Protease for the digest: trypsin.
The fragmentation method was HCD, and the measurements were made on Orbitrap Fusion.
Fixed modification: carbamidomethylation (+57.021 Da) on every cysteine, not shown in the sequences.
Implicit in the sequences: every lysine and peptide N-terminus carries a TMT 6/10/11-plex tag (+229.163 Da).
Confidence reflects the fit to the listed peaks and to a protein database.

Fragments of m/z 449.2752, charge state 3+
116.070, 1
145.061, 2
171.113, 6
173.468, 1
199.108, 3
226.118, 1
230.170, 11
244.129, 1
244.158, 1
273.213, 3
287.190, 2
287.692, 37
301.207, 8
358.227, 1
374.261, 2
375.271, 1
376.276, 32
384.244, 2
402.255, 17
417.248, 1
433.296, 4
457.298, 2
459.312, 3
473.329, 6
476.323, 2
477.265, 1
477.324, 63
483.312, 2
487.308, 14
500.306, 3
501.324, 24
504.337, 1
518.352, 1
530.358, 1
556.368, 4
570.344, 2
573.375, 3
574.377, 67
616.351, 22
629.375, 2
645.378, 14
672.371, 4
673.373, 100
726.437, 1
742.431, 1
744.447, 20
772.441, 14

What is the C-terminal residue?
Residue: lysine (K).

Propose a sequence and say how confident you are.
#1 ATVN(deam)GVPTK (0.99)

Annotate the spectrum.
171.113 int(PT-CO) | 199.108 int(PT) | 230.170 intact tag | 273.213 a1 | 287.692 y3^2+ | 301.207 b1 | 374.261 a2 | 376.276 y1 | 384.244 b2-H2O | 402.255 b2 | 459.312 y2-H2O | 473.329 a3 | 477.324 y2 | 483.312 b3-H2O | 501.324 b3 | 556.368 y3-H2O | 574.377 y3 | 616.351 b4 | 645.378 a5 | 673.373 b5 | 744.447 a6 | 772.441 b6